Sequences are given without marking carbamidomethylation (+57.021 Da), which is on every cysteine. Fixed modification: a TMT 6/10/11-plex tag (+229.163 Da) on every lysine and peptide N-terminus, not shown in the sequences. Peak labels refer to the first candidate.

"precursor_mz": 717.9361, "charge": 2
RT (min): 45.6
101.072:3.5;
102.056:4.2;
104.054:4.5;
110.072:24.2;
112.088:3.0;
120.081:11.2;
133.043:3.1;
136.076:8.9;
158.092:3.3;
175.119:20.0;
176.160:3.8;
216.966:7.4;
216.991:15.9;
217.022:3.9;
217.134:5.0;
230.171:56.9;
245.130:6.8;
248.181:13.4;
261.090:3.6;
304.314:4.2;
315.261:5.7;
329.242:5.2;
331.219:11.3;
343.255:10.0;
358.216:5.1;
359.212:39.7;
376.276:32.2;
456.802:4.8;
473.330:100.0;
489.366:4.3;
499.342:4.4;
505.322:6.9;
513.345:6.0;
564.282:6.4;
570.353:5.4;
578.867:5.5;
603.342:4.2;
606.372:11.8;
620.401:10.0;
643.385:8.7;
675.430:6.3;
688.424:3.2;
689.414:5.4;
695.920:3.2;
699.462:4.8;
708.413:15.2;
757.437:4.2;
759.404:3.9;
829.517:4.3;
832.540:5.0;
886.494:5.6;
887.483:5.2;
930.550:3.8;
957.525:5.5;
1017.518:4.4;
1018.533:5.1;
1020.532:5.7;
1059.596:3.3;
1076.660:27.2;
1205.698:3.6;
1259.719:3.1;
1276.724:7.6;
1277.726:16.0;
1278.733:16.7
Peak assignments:
376.276 y1 +K
505.322 y2 +E
606.372 y3 +T
832.540 y5 +LL
1076.660 y7 +PF
359.212 b1 +E
603.342 b3 +PF
829.517 b5 +LL
930.550 b6 +T
1059.596 b7 +E
331.219 a1
358.216 int. PFL
102.056 E immonium
120.081 F immonium
230.171 cleaved tag
Candidate: EPFLLTEK
Chance of being right: 95%
Mods: only the fixed ones
Formula: C62[13C]8H113N11[15N]2O18
Mass error: +2.8 ppm
Explained intensity: 34%
Backbone bonds with an ion: 5 of 7
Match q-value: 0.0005
Source protein: 1-phosphatidylinositol 3-phosphate 5-kinase (Pikfyve, A0A8I5YBG1)
Observed mass: 1433.858 Da
Order taken from the database: P2-F3

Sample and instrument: The specimen is from Rattus norvegicus. The digesting enzyme was trypsin. The fragmentation method was HCD, and the measurements were made on Q Exactive HF.